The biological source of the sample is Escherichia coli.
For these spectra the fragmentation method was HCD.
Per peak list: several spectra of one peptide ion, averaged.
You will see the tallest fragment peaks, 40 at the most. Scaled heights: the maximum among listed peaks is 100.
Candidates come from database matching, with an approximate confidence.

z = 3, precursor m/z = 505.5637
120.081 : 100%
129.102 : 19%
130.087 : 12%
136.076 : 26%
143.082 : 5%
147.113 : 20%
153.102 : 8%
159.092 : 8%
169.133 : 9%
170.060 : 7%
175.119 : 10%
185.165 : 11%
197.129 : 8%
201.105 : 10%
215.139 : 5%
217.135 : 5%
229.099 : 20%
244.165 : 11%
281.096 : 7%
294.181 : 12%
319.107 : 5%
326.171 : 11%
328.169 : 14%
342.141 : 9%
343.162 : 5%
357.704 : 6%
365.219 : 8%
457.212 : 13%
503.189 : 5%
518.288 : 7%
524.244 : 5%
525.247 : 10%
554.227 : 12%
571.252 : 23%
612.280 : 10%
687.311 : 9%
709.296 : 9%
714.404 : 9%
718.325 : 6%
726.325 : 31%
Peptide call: PMVENFANSC(cam)AFK
Conf.: high, 99%
Other contenders: -
Formula: C66H99N17O20S2 | Explained intensity: 64% | Bond coverage: 11 of 12 | Order not fixed by the main ion series: P1-M2
Annotated peaks:
120.081	F immonium
129.102	y1-H2O
130.087	y1-NH3
147.113	y1
201.105	a2
229.099	b2
294.181	y2
319.107	int(SC(cam)A)
328.169	b3
343.162	int(VEN)
365.219	y3
457.212	b4
525.247	y4
554.227	b5-NH3
571.252	b5
612.280	y5
718.325	b6
726.325	y6